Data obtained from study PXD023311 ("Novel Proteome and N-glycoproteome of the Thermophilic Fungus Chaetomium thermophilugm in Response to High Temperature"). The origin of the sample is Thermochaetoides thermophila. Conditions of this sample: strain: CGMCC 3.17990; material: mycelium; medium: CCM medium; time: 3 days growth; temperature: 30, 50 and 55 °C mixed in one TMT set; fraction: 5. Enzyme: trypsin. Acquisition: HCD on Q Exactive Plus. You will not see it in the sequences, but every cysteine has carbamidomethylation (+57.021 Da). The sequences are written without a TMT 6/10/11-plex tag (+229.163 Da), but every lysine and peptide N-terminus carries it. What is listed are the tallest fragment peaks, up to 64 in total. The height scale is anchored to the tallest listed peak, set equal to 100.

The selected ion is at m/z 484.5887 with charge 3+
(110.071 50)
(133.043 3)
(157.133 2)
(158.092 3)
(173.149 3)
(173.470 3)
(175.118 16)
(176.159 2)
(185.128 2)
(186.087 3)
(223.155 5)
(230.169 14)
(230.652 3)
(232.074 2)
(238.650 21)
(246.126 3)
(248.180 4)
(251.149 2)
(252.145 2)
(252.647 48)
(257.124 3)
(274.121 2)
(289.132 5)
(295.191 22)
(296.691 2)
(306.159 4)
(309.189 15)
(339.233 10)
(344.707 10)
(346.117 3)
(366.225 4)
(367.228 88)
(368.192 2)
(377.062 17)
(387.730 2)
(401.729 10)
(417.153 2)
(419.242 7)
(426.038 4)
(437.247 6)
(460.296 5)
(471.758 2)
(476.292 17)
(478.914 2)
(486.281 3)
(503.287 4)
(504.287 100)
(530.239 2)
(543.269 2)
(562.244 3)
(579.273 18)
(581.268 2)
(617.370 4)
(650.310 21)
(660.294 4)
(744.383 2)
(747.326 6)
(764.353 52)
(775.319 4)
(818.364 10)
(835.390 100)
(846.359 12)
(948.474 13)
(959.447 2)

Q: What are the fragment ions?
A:
110.071  imm H
133.043  imm C(cam)
157.133  int. IA-28
158.092  y1-17
175.118  y1
185.128  int. IA
186.087  int. AN
223.155  int. HI-28
230.169  whole tag
232.074  int. AC
246.126  int. CL-28
251.149  int. HI
252.647  b2(2+)
257.124  int. ANA
274.121  int. CL
289.132  y2-17
306.159  y2
309.189  b3(2+)
339.233  a1
344.707  b4(2+)
346.117  int. NAC
367.228  b1
401.729  b5(2+)
417.153  int. ANAC
419.242  y3
437.247  b6(2+)
476.292  a2
478.914  precursor-17(3+)
486.281  b2-18
504.287  b2
543.269  y9(2+)
562.244  y4-17
579.273  y4
617.370  b3
650.310  y5
747.326  y6-17
764.353  y6
818.364  y7-17
835.390  y7
948.474  y8

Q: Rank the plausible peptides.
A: HHIANACLMR
Probability correct: 99%
Competing matches: none

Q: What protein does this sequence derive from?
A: Deoxyhypusine synthase (CTHT_0015690, G0S220, Chaetomium thermophilum), residues 278 to 287.

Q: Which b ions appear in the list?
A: b1, b2, b3, b4, b5 and b6.

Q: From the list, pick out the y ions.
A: y1, y2, y3, y4, y5, y6, y7, y8 and y9.